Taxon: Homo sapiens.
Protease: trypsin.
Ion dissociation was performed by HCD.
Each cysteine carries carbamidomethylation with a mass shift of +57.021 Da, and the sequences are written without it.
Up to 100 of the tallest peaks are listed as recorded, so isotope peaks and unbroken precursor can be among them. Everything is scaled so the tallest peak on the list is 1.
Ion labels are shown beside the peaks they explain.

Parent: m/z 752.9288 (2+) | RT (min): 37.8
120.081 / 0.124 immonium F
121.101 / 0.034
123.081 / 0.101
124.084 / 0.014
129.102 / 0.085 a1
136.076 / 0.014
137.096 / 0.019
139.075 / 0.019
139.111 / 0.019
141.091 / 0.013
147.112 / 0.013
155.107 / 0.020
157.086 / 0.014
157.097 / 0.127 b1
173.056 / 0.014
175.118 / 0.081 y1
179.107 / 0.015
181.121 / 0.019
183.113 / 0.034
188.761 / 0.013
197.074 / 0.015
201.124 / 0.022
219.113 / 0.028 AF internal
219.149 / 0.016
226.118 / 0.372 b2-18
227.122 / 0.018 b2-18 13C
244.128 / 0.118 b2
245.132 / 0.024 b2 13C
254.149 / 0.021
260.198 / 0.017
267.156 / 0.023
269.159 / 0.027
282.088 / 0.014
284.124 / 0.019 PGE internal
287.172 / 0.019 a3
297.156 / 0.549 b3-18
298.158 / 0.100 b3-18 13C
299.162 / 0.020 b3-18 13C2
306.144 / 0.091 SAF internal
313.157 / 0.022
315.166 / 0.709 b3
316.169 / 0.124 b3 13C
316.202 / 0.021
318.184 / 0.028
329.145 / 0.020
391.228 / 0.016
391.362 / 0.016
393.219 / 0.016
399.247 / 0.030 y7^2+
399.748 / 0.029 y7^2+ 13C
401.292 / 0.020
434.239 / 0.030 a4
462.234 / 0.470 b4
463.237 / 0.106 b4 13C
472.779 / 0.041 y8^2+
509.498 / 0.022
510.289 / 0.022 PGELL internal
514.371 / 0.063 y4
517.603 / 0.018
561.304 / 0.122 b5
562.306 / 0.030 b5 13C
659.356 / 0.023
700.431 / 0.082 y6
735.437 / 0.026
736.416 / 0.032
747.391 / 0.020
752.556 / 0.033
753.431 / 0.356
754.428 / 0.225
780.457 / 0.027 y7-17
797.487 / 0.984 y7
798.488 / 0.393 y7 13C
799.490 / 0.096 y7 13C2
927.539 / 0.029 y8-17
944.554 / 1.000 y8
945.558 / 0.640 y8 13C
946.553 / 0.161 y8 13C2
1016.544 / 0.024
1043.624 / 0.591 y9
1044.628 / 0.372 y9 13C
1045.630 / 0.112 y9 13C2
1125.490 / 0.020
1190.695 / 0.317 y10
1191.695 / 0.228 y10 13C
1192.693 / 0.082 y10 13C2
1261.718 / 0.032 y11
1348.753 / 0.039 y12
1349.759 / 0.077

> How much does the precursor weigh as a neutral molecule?
It is 1503.843 Da, since (m/z − 1.00728) × 2 gives that value.

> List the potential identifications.
[Carbamyl]-LSAFVFPGELLLR
Chance of being right: 99%

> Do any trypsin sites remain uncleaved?
The peptide contains none.

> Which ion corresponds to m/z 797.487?
The ion at m/z 797.487 is y7, corresponding to the last 7 residues (PGELLLR), charge 1+.

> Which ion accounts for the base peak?
m/z 944.554 is labelled y8, which refers to the last 8 residues (FPGELLLR), charge 1+.